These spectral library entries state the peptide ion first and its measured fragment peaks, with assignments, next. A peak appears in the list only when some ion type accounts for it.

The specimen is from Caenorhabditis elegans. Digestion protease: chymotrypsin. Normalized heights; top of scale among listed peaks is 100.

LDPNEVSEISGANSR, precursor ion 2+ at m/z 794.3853
175.119 ... 3 [y1]
184.108 ... 5 [int. PN-CO]
201.124 ... 3 [a2]
212.103 ... 27 [int. PN]
216.098 ... 1 [int. SGA]
226.083 ... 1 [int. NE-H2O]
229.119 ... 2 [b2]
244.093 ... 5 [int. NE]
262.152 ... 2 [y2]
330.141 ... 1 [int. SGAN]
341.146 ... 44 [int. PNE]
376.195 ... 3 [y3]
412.220 ... 5 [a4]
423.189 ... 5 [b4-NH3]
440.215 ... 13 [b4]
447.232 ... 2 [y4]
456.174 ... 5 [int. DPNE]
487.228 ... 1 [y5-NH3]
504.254 ... 12 [y5]
527.247 ... 3 [int. PNEVS]
552.231 ... 2 [b5-NH3]
569.259 ... 4 [b5]
574.260 ... 3 [y6-NH3]
591.286 ... 36 [y6]
656.289 ... 3 [int. PNEVSE]
668.327 ... 2 [b6]
704.371 ... 26 [y7]
815.404 ... 2 [y8-H2O]
833.413 ... 20 [y8]
902.435 ... 7 [y9-H2O]
920.445 ... 100 [y9]
1001.501 ... 3 [y10-H2O]
1019.514 ... 47 [y10]
1130.545 ... 5 [y11-H2O]
1148.555 ... 25 [y11]
1244.592 ... 1 [y12-H2O]
1245.576 ... 3 [y12-NH3]
1262.600 ... 17 [y12]
1341.644 ... 2 [y13-H2O]
1342.625 ... 2 [y13-NH3]
1359.652 ... 15 [y13]
Match confidence: 0.99

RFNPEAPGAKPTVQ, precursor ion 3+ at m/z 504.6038
130.050 ... 13 [y1-NH3]
147.077 ... 20 [y1]
155.082 ... 5 [int. PG]
171.113 ... 1 [int. PT-CO]
181.097 ... 5 [int. PT-H2O]
199.108 ... 8 [int. PT]
200.140 ... 4 [int. AK]
226.156 ... 1 [int. KP]
246.145 ... 9 [y2]
257.161 ... 2 [int. GAK]
280.166 ... 8 [int. PTV-H2O]
287.151 ... 1 [b2-NH3]
297.157 ... 2 [int. APGA]
298.177 ... 6 [int. PTV]
401.194 ... 5 [b3-NH3]
418.221 ... 100 [b3]
444.247 ... 31 [y4]
451.268 ... 2 [int. PGAKP]
487.279 ... 3 [a4]
498.247 ... 2 [b4-NH3]
515.274 ... 6 [b4]
552.316 ... 5 [int. PGAKPT]
554.331 ... 7 [y5-H2O]
572.342 ... 6 [y5]
616.322 ... 31 [a5]
627.290 ... 15 [b5-NH3]
643.379 ... 4 [y6]
644.317 ... 96 [b5]
687.359 ... 38 [a6]
698.330 ... 2 [b6-NH3]
700.401 ... 20 [y7]
715.354 ... 39 [b6]
779.444 ... 7 [y8-H2O]
797.453 ... 45 [y8]
868.490 ... 3 [y9]
869.426 ... 1 [b8]
912.471 ... 4 [a9]
940.467 ... 4 [b9]
1068.559 ... 2 [b10]
Match confidence: 0.99

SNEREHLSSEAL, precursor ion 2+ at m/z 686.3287
132.102 ... 7 [y1]
147.076 ... 2 [int. SS-CO]
157.061 ... 3 [int. SS-H2O]
173.128 ... 2 [int. LS-CO]
175.071 ... 4 [int. SS]
183.113 ... 2 [int. LS-H2O]
185.055 ... 2 [b2-NH3]
189.087 ... 2 [int. SE-CO]
199.072 ... 2 [int. SE-H2O]
201.087 ... 4 [int. EA]
201.123 ... 2 [int. LS]
203.139 ... 10 [y2]
217.082 ... 7 [int. SE]
251.150 ... 2 [int. HL]
270.108 ... 3 [int. SEA-H2O]
286.103 ... 6 [int. SSE-H2O]
288.119 ... 7 [int. SEA]
304.114 ... 5 [int. SSE]
375.151 ... 5 [int. SSEA]
487.227 ... 4 [b4]
588.275 ... 5 [a5]
616.270 ... 12 [b5]
725.334 ... 42 [a6]
735.319 ... 4 [b6-H2O]
753.328 ... 100 [b6]
838.418 ... 41 [a7]
848.402 ... 3 [b7-H2O]
849.389 ... 2 [b7-NH3]
866.413 ... 47 [b7]
925.450 ... 4 [a8]
935.435 ... 28 [b8-H2O]
953.445 ... 44 [b8]
1012.482 ... 10 [a9]
1022.467 ... 28 [b9-H2O]
1040.478 ... 20 [b9]
1141.525 ... 21 [a10]
1151.510 ... 20 [b10-H2O]
1169.521 ... 31 [b10]
1212.559 ... 2 [a11]
1222.548 ... 3 [b11-H2O]
1240.558 ... 12 [b11]
Match confidence: 0.99

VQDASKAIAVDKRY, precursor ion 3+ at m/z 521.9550
159.077 ... 4 [int. AS]
187.072 ... 5 [int. DA]
198.124 ... 5 [int. SK-H2O]
200.140 ... 3 [a2]
211.108 ... 14 [b2-NH3]
216.135 ... 18 [int. SK]
228.135 ... 17 [b2]
244.093 ... 7 [int. QD]
244.130 ... 4 [int. DK]
315.131 ... 4 [int. QDA]
338.183 ... 6 [y2]
343.162 ... 5 [b3]
358.209 ... 5 [int. ASKA]
402.200 ... 5 [int. DASK]
449.252 ... 3 [y3-NH3]
466.278 ... 100 [y3]
564.280 ... 3 [y4-NH3]
581.305 ... 29 [y4]
680.374 ... 24 [y5]
682.355 ... 4 [b7-H2O]
700.365 ... 11 [b7]
723.890 ... 8 [y13-H2O²⁺]
751.411 ... 78 [y6]
864.496 ... 49 [y7]
918.508 ... 3 [y8-NH3]
935.533 ... 64 [y8]
1063.628 ... 17 [y9]
1150.661 ... 13 [y10]
1221.699 ... 17 [y11]
1336.726 ... 35 [y12]
1447.764 ... 53 [y13-NH3]
1464.784 ... 14 [y13]
Match confidence: 0.99